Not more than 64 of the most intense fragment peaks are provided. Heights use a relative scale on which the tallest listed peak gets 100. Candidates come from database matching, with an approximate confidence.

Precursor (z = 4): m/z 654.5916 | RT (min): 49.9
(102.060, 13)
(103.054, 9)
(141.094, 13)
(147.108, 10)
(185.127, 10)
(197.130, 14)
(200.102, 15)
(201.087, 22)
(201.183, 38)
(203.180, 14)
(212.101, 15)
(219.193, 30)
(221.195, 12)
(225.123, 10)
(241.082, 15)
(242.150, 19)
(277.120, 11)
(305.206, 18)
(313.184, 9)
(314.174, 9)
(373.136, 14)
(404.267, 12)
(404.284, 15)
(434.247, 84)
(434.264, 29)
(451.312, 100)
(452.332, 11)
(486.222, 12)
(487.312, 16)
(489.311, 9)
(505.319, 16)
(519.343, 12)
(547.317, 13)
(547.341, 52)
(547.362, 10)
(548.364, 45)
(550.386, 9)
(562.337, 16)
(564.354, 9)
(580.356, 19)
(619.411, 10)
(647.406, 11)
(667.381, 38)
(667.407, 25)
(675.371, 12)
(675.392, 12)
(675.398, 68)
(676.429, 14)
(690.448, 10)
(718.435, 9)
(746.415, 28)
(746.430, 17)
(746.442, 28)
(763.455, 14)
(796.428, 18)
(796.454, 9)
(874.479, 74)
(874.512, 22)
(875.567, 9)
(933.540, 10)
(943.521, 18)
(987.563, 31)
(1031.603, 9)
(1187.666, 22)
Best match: [iTRAQ8plex]-ELQAQIAELQEDFESEK[iTRAQ8plex]
How sure: near certain, 99%
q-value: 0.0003
Source protein: Myosin-10 (Myh10, Q61879)
Species: Mus musculus
Precursor neutral mass: 2614.337 Da
Order taken from the database: A7-E8, L9-D12
Explained peaks:
| m/z | ion |
|---|---|
| 185.127 | int(IA) |
| 200.102 | int(QA) |
| 201.087 | int(AE) |
| 242.150 | int(LQ) |
| 313.184 | int(LQA) |
| 434.247 | b_1 |
| 451.312 | y_1 |
| 519.343 | a_2 |
| 547.341 | b_2 |
| 562.337 | y_2-H2O |
| 580.356 | y_2 |
| 647.406 | a_3 |
| 667.381 | y_3 |
| 675.398 | b_3 |
| 718.435 | a_4 |
| 746.430 | b_4 |
| 796.428 | y_4 |
| 874.479 | b_5 |
| 943.521 | y_5 |
| 987.563 | b_6 |
| 1187.666 | b_8 |

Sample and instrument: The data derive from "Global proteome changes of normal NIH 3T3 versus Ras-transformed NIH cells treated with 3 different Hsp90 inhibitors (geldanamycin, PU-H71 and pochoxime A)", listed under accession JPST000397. In terms of species, the sample is from Mus musculus. Recorded for this sample: material: cultured fibroblast cells; time: 24 h treatment; medium: DMEM with 10% fetal bovine serum; mixed in run: normal NIH-3T3 and Ras-transformed NIH-3T3 cells treated with vehicle (DMSO), geldanamycin, PU-H71 or pochoxime A. enzyme=trypsin. Instrument: TripleTOF 5600.